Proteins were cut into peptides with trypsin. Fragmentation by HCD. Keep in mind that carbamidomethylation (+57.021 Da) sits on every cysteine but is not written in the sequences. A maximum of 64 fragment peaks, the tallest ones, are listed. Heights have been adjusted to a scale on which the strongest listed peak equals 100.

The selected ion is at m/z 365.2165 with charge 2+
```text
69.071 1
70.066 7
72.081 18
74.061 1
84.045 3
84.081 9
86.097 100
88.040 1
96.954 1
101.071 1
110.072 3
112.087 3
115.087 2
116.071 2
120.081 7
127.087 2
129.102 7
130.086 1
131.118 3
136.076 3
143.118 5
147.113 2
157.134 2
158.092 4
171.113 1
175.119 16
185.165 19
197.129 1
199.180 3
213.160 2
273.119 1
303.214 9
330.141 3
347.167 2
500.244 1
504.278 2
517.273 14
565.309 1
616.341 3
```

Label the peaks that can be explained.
{"175.119": "y1", "347.167": "y3", "517.273": "y5", "616.341": "y6", "213.160": "b2", "158.092": "y1-NH3", "273.119": "y2-NH3", "330.141": "y3-NH3", "500.244": "y5-NH3", "185.165": "a2", "143.118": "internal GL-CO", "171.113": "internal GL", "72.081": "imm. V", "86.097": "imm. L/I", "88.040": "imm. D", "112.087": "imm. R-NH3"}

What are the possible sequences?
1. LVGLGDR (fairly high)

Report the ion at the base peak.
Assignment for m/z 86.097: imm. L/I, i.e. the immonium ion of leucine or isoleucine.

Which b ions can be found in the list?
b2.

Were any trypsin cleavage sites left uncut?
No missed sites.

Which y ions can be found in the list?
y1, y3, y5 and y6.